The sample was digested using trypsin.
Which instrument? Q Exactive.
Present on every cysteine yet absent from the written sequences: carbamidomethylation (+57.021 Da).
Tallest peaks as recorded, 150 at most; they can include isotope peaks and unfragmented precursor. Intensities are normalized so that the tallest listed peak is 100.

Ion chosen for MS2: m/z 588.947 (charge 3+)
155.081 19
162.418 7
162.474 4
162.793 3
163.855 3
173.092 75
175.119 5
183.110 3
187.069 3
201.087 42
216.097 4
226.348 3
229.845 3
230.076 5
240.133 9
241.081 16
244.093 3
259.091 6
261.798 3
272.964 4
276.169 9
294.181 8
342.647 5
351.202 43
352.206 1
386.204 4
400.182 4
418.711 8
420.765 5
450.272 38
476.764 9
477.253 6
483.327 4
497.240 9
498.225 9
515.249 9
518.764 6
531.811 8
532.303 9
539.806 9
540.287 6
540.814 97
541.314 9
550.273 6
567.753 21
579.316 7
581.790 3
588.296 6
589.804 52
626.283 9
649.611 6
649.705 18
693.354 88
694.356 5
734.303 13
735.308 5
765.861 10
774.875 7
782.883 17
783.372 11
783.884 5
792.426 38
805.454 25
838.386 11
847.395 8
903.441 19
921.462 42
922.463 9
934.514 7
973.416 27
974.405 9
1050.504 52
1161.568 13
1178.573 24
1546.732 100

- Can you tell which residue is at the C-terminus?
  Lysine (K).

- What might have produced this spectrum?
  1) AEEEKQEEVNEVGFK: near certain

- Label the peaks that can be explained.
  173.092: a2, 201.087: b2, 216.097: int(NE-CO), 241.081: int(EE-H2O), 244.093: int(NE), 259.091: int(EE), 276.169: y2-H2O, 294.181: y2, 351.202: y3, 352.206: y3 13C, 386.204: int(EKQ), 400.182: int(NEVG), 450.272: y4, 515.249: int(EEKQ), 579.316: y5, 693.354: y6, 694.356: y6 13C, 782.883: y13++, 792.426: y7, 838.386: y14-H2O++, 847.395: y14++, 903.441: y8-H2O, 921.462: y8, 922.463: y8 13C, 973.416: b8, 1050.504: y9, 1178.573: y10, 1546.732: y13-H2O

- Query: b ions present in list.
  b2 and b8.